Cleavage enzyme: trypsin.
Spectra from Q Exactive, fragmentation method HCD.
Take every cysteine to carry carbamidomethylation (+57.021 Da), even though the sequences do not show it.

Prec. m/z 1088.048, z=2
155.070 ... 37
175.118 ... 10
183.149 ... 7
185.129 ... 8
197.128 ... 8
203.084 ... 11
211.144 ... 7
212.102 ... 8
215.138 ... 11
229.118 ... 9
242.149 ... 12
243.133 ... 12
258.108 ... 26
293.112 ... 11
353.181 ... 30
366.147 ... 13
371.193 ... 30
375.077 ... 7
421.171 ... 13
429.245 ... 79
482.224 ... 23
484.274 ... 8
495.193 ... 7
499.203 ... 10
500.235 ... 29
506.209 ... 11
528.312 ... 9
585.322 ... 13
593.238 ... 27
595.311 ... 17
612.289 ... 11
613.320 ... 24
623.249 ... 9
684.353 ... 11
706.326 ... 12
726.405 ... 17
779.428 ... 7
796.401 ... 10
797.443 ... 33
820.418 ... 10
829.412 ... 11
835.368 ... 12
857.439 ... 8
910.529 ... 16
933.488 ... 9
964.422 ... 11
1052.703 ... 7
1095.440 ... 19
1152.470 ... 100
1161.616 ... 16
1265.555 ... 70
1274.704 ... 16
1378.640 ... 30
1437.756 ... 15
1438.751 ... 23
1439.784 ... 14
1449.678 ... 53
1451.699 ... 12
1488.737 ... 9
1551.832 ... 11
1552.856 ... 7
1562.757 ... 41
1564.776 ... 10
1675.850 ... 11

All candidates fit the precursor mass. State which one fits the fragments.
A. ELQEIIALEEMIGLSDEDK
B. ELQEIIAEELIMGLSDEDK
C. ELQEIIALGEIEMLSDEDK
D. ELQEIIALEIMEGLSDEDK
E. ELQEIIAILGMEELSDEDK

Answer: E, ELQEIIAILGMEELSDEDK. The b and y ion matches total 15 for A, 13 for B, 15 for C, 15 for D and 19 for E.

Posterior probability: 0.90
Assigned peaks: y10 (1152.470), y11 (1265.555), y13 (1449.678), y14 (1562.757), b7 (797.443), y12 (1378.640), b3-H2O (353.181), b3 (371.193), b4 (500.235), y5 (593.238), internal QE (258.108), b5 (613.320), b4-H2O (482.224), y9 (1095.440), b5-H2O (595.311), b6 (726.405), b8 (910.529), a5 (585.322), internal LQ (242.149), y6 (706.326), b2 (243.133), y7 (835.368), a2 (215.138), y15 (1675.850), y8 (964.422), y15-H2O++ (829.412), y4 (506.209), internal LQEI (484.274), internal IA (185.129), b7-H2O (779.428)